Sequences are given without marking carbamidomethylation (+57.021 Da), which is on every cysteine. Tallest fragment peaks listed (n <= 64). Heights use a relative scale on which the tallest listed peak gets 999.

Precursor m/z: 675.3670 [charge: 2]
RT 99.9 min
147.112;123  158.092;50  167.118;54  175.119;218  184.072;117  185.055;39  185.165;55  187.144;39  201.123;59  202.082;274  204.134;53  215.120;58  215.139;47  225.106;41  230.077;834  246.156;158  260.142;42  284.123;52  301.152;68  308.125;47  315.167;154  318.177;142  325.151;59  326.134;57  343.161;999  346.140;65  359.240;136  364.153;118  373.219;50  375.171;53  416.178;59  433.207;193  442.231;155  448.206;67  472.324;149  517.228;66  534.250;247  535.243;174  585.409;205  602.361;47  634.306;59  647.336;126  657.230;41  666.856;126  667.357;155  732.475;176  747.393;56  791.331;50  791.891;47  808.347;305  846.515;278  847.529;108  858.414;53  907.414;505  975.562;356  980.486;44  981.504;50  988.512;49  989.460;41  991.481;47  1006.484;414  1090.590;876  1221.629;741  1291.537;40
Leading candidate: KMDENFLLIAR, high
Mods: none | Molecular formula: C60H100N16O17S | Calculated monoisotopic mass: 1348.7173 Da | Precursor error: +1.6 ppm | Intensity explained: 36% | Bonds covered: 10 of 10 | Precursor neutral mass: 1348.719 Da | Order not shown by the fragments: none
Assigned peaks: 175.119 is y_1; 246.156 is y_2; 359.240 is y_3; 472.324 is y_4; 585.409 is y_5; 732.475 is y_6; 846.515 is y_7; 975.562 is y_8; 1090.590 is y_9; 1221.629 is y_10; 260.142 is b_2; 375.171 is b_3; 991.481 is b_8; 158.092 is y_1-NH3; 666.856 is precursor-NH3^2; 667.357 is precursor-NH3^2 isotope
Likely interfering peptide: FDTIQIVSADDK (2+), giving 147.112 is y_1; 364.153 is b_3; 448.206 is y_4; 634.306 is y_6; 747.393 is y_7

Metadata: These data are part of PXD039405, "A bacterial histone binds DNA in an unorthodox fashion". Recorded for this sample: organism: Bdellovibrio bacteriovorus; material: cells; extract: whole cell extract; method: Q Exactive, HCD, 120 min gradient. Digestion: trypsin. Fragmentation mode: HCD.